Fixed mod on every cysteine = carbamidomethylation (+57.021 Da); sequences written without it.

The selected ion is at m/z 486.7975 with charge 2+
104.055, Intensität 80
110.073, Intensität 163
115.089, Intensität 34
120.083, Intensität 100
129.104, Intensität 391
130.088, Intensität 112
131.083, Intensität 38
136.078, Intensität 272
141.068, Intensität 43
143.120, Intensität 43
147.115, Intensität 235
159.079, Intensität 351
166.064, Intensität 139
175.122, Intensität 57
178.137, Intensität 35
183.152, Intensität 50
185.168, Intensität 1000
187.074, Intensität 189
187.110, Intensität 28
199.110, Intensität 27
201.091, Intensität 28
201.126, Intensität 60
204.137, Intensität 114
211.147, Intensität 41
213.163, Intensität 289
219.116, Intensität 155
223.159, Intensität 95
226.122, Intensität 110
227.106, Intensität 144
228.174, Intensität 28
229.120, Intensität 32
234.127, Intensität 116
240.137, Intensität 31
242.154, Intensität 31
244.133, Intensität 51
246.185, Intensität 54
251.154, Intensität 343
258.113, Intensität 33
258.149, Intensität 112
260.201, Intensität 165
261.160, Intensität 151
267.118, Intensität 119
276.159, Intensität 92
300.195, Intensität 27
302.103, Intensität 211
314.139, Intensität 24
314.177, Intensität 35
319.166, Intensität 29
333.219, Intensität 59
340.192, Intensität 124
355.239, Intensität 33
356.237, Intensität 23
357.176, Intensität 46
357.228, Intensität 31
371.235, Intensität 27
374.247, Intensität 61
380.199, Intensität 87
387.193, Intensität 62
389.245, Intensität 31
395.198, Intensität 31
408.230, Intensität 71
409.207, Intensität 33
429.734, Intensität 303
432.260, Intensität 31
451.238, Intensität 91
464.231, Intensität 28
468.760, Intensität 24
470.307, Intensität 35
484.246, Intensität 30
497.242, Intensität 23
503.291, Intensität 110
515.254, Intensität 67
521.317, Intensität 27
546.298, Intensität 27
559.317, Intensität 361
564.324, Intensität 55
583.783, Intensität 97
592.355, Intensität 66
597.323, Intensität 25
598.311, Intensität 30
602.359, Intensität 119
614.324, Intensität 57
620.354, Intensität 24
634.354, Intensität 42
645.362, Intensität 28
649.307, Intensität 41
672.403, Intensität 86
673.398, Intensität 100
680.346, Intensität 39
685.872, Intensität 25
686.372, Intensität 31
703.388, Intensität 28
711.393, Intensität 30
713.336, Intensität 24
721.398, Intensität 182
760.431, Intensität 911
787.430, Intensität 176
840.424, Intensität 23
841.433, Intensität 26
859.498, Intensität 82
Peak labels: 147.115 (y1 +K), 246.185 (y2 +V), 374.247 (y3 +Q), 503.291 (y4 +E), 602.359 (y5 +V), 673.398 (y6 +A), 760.431 (y7 +S), 859.498 (y8 +V), 213.163 (b2 +LV), 300.195 (b3 +S), 371.235 (b4 +A), 470.307 (b5 +V), 129.104 (y1-18), 130.088 (y1-17), 228.174 (y2-18), 356.237 (y3-18), 185.168 (a2), 240.137 (int. VSA-18), 258.149 (int. VSA), 387.193 (int. SAVE)
Best candidate: LVSAVEQVK
Assignment confidence: almost certain, 99%
Alternative assignments: nothing close
Mods: none
Chemical formula: C43H77N11O14
Monoisotopic mass: 971.5651 Da
Mass error: +15.7 ppm
Intensity explained: 37%
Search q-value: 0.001
Probable co-eluting peptide: LHEALFNK (2+), giving 251.154 (b2), 261.160 (y2), 380.199 (b3), 408.230 (y3), 451.238 (b4), 521.317 (y4), 564.324 (b5), 592.355 (y5), 711.393 (b6), 721.398 (y6)

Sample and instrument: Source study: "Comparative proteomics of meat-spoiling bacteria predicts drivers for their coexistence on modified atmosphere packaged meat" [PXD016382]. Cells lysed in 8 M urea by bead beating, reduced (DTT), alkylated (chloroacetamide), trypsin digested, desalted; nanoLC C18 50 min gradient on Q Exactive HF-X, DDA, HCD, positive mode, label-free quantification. Conditions of this sample: material: bacterial cells; medium: meat simulation medium; time: exponential growth phase. Proteolytic enzyme: trypsin. Spectra were recorded on Q Exactive HF-X using HCD fragmentation.